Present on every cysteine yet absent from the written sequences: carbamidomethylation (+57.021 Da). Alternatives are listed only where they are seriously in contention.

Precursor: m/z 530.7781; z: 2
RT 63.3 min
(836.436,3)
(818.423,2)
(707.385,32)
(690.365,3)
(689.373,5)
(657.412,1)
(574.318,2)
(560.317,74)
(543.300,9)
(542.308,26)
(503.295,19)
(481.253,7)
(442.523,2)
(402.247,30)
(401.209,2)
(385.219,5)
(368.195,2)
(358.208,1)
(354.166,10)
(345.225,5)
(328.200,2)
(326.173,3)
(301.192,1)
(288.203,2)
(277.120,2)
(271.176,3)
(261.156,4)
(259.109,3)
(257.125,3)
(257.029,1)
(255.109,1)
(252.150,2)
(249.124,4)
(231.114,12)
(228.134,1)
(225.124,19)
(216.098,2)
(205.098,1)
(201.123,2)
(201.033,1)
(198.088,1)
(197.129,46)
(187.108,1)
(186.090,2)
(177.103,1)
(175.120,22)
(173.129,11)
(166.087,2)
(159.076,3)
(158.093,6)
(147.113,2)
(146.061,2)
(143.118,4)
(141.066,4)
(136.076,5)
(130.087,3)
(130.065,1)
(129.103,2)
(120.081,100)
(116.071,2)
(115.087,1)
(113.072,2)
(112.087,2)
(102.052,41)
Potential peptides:
- [Gln->pyro-Glu]-QLEFGTGGLR (secure, 99%)
Mods: cyclisation to pyroglutamate on the N-terminus; Formula: C47H73N13O15; Theoretical neutral mass: 1059.5349 Da; Mass error: +6.3 ppm; Intensity explained: 77%; Protein match: Phosphoglucomutase (HMPREF9195_01812, A0AA87NTH3); Residues: 45-54; Observed mass: 1059.542 Da; Stretches of unproven order: Q1-L2
Identified fragments: imm R-NH3 112.087; imm F 120.081; int GT-H2O 141.066; y_1-NH3 158.093; int GT 159.076; y_1 175.120; int FG-CO 177.103; a_2 197.129; int GTG-H2O 198.088; int FG 205.098; int GTG 216.098; b_2 225.124; int GGL 228.134; int EF-CO 249.124; y_5++ 252.150; int EF-H2O 259.109; y_2-NH3 271.176; int EF 277.120; y_2 288.203; a_3 326.173; y_3-NH3 328.200; y_3 345.225; b_3 354.166; y_4-NH3 385.219; y_4 402.247; y_5 503.295; y_6-H2O 542.308; y_6 560.317; y_7-H2O 689.373; y_7-NH3 690.365; y_7 707.385; y_8-H2O 818.423; y_8 836.436

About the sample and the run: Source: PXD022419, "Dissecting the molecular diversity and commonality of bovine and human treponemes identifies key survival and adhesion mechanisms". Sample conditions: organism: Treponema sp. T19; material: cell pellet. The peptides come from proteins digested with trypsin. The spectra were recorded on Q Exactive.